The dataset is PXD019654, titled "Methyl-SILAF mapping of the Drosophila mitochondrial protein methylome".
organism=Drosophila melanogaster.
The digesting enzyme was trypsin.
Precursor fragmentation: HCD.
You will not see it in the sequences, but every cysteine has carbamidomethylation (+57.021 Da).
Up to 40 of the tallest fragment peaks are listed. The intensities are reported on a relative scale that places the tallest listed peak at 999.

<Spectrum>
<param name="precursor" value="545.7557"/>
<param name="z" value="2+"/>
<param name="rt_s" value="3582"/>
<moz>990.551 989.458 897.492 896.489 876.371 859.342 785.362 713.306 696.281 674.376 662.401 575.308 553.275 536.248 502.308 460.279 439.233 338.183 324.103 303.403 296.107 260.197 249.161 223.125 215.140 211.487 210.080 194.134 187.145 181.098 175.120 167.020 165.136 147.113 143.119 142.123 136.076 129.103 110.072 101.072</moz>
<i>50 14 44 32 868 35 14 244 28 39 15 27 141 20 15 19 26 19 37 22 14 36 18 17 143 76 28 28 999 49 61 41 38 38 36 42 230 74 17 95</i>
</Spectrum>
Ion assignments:
* 136.076 = Imm-Y
* 175.120 = y1+
* 187.145 = a2+
* 215.140 = b2+
* 296.107 = internal YC-CO
* 324.103 = internal YC
* 338.183 = y2+
* 439.233 = y3+
* 536.248 = y4-NH3+
* 553.275 = y4+
* 696.281 = y5-NH3+
* 713.306 = y5+
* 859.342 = y6-NH3+
* 876.371 = y6+
* 989.458 = y7+
Candidates, best first:
- TIYCNTYR, 99%
Calculated monoisotopic mass: 1089.4913 Da | Cleavages seen: 7 of 7 | Precursor neutral mass: 1089.497 Da | Specificity: one end was not made by the enzyme | Order not fixed by the main ion series: none